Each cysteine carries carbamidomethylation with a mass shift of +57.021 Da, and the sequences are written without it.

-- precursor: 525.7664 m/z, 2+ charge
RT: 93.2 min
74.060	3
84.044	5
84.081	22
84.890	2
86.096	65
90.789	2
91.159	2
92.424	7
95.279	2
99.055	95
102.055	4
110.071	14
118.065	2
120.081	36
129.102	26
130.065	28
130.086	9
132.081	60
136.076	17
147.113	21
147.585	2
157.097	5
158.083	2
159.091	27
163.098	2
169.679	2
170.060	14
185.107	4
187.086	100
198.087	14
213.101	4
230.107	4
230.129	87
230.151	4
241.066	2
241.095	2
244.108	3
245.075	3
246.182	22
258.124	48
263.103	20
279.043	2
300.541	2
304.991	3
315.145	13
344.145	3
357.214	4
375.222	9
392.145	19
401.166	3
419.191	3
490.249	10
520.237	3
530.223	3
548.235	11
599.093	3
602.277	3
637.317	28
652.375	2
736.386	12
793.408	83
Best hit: AWGVFDEVK - 99%
Modified residues: none | Elemental formula: C50H71N11O14 | Calculated mass: 1049.5182 Da | Error: +0.0 ppm | Bonds covered: 7 of 8 | Neutral mass: 1049.518 Da | Residues whose order the peaks leave open: A1-W2
Fragment matches:
- imm(E-H2O), 84.044
- imm(K-NH3), 84.081
- imm(E), 102.055
- imm(F), 120.081
- y1-H2O, 129.102
- y1-NH3, 130.086
- y1, 147.113
- int GV, 157.097
- imm(W), 159.091
- a2, 230.129
- int WG, 244.108
- int DE, 245.075
- y2, 246.182
- b2, 258.124
- int FD, 263.103
- b3, 315.145
- int DEV, 344.145
- y3-H2O, 357.214
- y3, 375.222
- int FDE, 392.145
- int GVFD, 419.191
- y4, 490.249
- y5, 637.317
- y6, 736.386
- y7, 793.408

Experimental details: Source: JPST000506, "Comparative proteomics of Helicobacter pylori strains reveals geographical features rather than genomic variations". Sample details: organism: Helicobacter pylori. Protease: trypsin.